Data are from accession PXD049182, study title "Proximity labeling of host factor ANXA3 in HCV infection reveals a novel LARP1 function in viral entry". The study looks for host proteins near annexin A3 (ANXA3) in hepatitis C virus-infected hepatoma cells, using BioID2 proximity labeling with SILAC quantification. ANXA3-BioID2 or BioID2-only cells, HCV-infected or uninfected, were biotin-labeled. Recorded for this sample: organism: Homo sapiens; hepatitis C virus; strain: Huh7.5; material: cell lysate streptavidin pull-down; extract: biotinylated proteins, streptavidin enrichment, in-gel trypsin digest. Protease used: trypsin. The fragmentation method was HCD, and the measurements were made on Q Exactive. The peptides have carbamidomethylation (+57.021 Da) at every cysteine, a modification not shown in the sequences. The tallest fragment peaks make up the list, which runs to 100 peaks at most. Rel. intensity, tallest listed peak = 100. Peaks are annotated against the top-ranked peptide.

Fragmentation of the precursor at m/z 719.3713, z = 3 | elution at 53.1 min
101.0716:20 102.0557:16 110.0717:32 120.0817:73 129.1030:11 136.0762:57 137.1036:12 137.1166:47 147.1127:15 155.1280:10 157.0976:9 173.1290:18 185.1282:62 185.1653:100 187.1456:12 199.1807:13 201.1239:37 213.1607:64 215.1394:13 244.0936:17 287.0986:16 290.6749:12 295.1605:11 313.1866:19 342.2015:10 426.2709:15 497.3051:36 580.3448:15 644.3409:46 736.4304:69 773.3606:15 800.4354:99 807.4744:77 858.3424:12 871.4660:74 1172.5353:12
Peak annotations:
185.13,y(1) +R[Label:13C(6)15N(4)]
313.19,y(2) +Q
157.10,y(2)^2
426.27,y(3) +L
497.31,y(4) +A
644.34,y(5) +M[Oxidation]
800.44,y(7) +GV
871.47,y(8) +A
213.16,b(2) +VI
342.20,b(3) +E
773.36,b(7)
1172.54,b(11)
580.34,y(5)-64
736.43,y(7)-64
807.47,y(8)-64
185.17,a(2)
244.09,internal QD
287.10,internal GND
101.07,imm Q
102.06,imm E
Suggested sequence: VIESTQDLGNDLAGVM[Oxidation]ALQR[Label:13C(6)15N(4)] [0.99]
Theoretical neutral mass: 2155.0819 Da | Precursor mass error: +4.7 ppm | Residues the ladder does not order: V1-I2, S4-D7, L8-D11, G14-V15